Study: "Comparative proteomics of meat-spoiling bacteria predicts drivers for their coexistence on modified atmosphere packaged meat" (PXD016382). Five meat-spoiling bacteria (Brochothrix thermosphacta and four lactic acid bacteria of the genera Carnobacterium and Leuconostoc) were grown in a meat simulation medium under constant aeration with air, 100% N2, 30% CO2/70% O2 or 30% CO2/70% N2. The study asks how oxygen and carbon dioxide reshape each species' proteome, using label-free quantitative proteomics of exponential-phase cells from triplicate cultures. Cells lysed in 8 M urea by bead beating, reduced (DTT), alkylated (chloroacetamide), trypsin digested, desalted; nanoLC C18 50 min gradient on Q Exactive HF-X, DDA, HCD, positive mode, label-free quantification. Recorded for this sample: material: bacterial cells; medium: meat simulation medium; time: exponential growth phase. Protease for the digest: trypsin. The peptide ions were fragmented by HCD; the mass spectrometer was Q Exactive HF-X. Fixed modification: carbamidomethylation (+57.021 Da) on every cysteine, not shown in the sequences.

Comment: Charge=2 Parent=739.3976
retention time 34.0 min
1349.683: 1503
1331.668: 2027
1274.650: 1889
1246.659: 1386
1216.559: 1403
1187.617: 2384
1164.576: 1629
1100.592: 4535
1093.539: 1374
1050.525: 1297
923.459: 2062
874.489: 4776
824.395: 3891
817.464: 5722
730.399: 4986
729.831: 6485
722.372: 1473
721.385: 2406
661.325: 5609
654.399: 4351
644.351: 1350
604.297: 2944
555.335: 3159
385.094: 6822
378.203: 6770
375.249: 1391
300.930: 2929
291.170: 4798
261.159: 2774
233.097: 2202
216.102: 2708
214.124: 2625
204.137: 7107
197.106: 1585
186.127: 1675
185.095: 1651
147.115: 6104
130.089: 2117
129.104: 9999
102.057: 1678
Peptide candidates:
  GRIVEVYGPESSGK (prob. 99%)
Mods: none
Calculated monoisotopic mass: 1476.7573 Da
Precursor mass error: +15.8 ppm
Intensity explained: 69%
Backbone bonds with an ion: 8 of 13
Measured neutral mass: 1476.781 Da
Peak assignments: [(129.104, "y1-H2O"), (204.137, "y2"), (378.203, "y4"), (147.115, "y1"), (817.464, "b7"), (661.325, "y7"), (730.399, "prec-H2O²⁺"), (291.170, "y3"), (874.489, "b8"), (1100.592, "b10"), (654.399, "b6"), (824.395, "y8"), (555.335, "b5"), (604.297, "y6"), (1187.617, "b11"), (130.089, "y1-NH3"), (923.459, "y9"), (1331.668, "b13"), (1274.650, "b12"), (102.057, "imm(E)"), (186.127, "y2-H2O"), (197.106, "b2-NH3"), (1246.659, "y12-H2O")]